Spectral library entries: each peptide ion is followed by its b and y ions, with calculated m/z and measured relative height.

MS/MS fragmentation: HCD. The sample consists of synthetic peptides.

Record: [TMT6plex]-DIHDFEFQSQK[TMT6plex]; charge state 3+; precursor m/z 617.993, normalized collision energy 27
> 252.671; 1 <y(2)²⁺>
> 296.187; 2 <y(3)²⁺>
> 298.174; 6 <b(3)²⁺>
> 345.197; 6 <b(1)>
> 355.687; 46 <b(4)²⁺>
> 360.216; 3 <y(4)²⁺>
> 376.276; 22 <y(1)>
> 429.221; 24 <b(5)²⁺>
> 433.750; 4 <y(5)²⁺>
> 458.281; 5 <b(2)>
> 493.743; 100 <b(6)²⁺>
> 504.334; 20 <y(2)>
> 567.277; 33 <b(7)²⁺>
> 591.366; 64 <y(3)>
> 595.340; 7 <b(3)>
> 631.306; 27 <b(8)²⁺>
> 674.822; 7 <b(9)²⁺>
> 710.367; 10 <b(4)>
> 719.425; 20 <y(4)>
> 738.852; 1 <b(10)²⁺>
> 857.435; 4 <b(5)>
> 866.493; 12 <y(5)>
> 986.478; 8 <b(6)>
> 995.536; 4 <y(6)>
> 1133.547; 4 <b(7)>
> 1142.604; 1 <y(7)>

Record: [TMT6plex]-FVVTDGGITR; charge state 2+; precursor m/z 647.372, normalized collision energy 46
> 175.119; 67 <y(1)>
> 276.167; 10 <y(2)>
> 377.239; 72 <b(1)>
> 389.251; 2 <y(3)>
> 446.272; 4 <y(4)>
> 476.307; 60 <b(2)>
> 503.294; 100 <y(5)>
> 575.375; 26 <b(3)>
> 618.321; 5 <y(6)>
> 676.423; 8 <b(4)>
> 719.368; 6 <y(7)>
> 791.450; 18 <b(5)>
> 818.437; 6 <y(8)>
> 848.472; 15 <b(6)>
> 905.493; 15 <b(7)>
> 917.505; 3 <y(9)>

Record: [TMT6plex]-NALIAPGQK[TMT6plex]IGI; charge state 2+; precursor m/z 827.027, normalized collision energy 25
> 528.334; 33 <b(3)>
> 641.418; 67 <b(4)>
> 712.456; 67 <b(5)>
> 732.969; 67 <b(10)²⁺>
> 941.598; 100 <y(7)>
> 1012.635; 67 <y(8)>

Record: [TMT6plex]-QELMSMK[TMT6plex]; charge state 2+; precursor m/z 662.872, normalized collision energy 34
> 358.229; 59 <b(1)>
> 376.276; 100 <y(1)>
> 487.271; 74 <b(2)>
> 507.316; 24 <y(2)>
> 594.348; 51 <y(3)>
> 600.355; 54 <b(3)>
> 725.389; 45 <y(4)>
> 731.396; 29 <b(4)>
> 818.428; 28 <b(5)>
> 838.473; 28 <y(5)>
> 949.468; 15 <b(6)>
> 967.515; 39 <y(6)>

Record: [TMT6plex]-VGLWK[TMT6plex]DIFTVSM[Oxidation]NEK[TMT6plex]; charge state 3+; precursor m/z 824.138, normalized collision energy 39
> 329.239; 18 <b(1)>
> 376.276; 30 <y(1)>
> 386.260; 11 <b(2)>
> 499.344; 12 <b(3)>
> 505.318; 9 <y(2)>
> 521.844; 8 <b(5)²⁺>
> 579.358; 100 <b(6)²⁺>
> 619.361; 13 <y(3)>
> 635.900; 22 <b(7)²⁺>
> 685.423; 5 <b(4)>
> 709.434; 22 <b(8)²⁺>
> 759.958; 19 <b(9)²⁺>
> 809.492; 10 <b(10)²⁺>
> 853.008; 7 <b(11)²⁺>
> 1042.681; 1 <b(5)>
> 1053.545; 1 <y(7)>
> 1157.708; 5 <b(6)>
> 1270.792; 1 <b(7)>
> 1417.861; 1 <b(8)>

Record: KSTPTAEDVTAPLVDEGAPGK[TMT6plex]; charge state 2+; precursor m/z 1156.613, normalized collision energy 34
> 376.276; 13 <y(1)>
> 433.297; 2 <y(2)>
> 530.350; 100 <y(3)>
> 601.387; 9 <y(4)>
> 658.409; 18 <y(5)>
> 787.451; 23 <y(6)>
> 902.478; 14 <y(7)>
> 1001.547; 7 <y(8)>
> 1092.565; 3 <y(20)²⁺>
> 1101.542; 31 <b(11)>
> 1114.631; 2 <y(9)>
> 1198.595; 1 <b(12)>
> 1211.683; 40 <y(10)>
> 1282.720; 10 <y(11)>
> 1311.679; 5 <b(13)>
> 1383.768; 10 <y(12)>
> 1410.747; 4 <b(14)>
> 1482.837; 8 <y(13)>
> 1525.774; 6 <b(15)>
> 1597.864; 4 <y(14)>
> 1711.839; 3 <b(17)>
> 1782.876; 7 <b(18)>

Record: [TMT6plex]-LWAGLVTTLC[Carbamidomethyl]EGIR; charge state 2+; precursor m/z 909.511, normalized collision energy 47
> 175.119; 53 <y(1)>
> 288.203; 5 <y(2)>
> 343.254; 100 <b(1)>
> 345.224; 41 <y(3)>
> 474.267; 9 <y(4)>
> 529.334; 32 <b(2)>
> 600.371; 19 <b(3)>
> 634.298; 6 <y(5)>
> 657.392; 51 <b(4)>
> 747.382; 5 <y(6)>
> 770.476; 31 <b(5)>
> 848.429; 5 <y(7)>
> 869.545; 12 <b(6)>
> 949.477; 3 <y(8)>
> 970.592; 2 <b(7)>
> 1048.546; 3 <y(9)>
> 1218.651; 5 <y(11)>
> 1289.688; 4 <y(12)>

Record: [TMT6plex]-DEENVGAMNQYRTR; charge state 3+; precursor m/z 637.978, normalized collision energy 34
> 175.119; 56 <y(1)>
> 216.638; 2 <y(3)²⁺>
> 276.167; 17 <y(2)>
> 298.169; 4 <y(4)²⁺>
> 345.197; 26 <b(1)>
> 362.198; 5 <y(5)²⁺>
> 432.268; 3 <y(3)>
> 474.240; 22 <b(2)>
> 484.740; 13 <y(7)²⁺>
> 520.259; 9 <y(8)²⁺>
> 548.769; 16 <y(9)²⁺>
> 595.331; 8 <y(4)>
> 598.304; 11 <y(10)²⁺>
> 603.282; 45 <b(3)>
> 655.325; 41 <y(11)²⁺>
> 717.325; 100 <b(4)>
> 719.846; 26 <y(12)²⁺>
> 723.390; 4 <y(5)>
> 784.368; 41 <y(13)²⁺>
> 816.394; 17 <b(5)>
> 818.883; 11 <b(12)²⁺>
> 837.433; 7 <y(6)>
> 869.407; 30 <b(13)²⁺>
> 873.415; 30 <b(6)>
> 944.452; 33 <b(7)>
> 968.473; 3 <y(7)>
> 1075.493; 5 <b(8)>
> 1096.532; 3 <y(9)>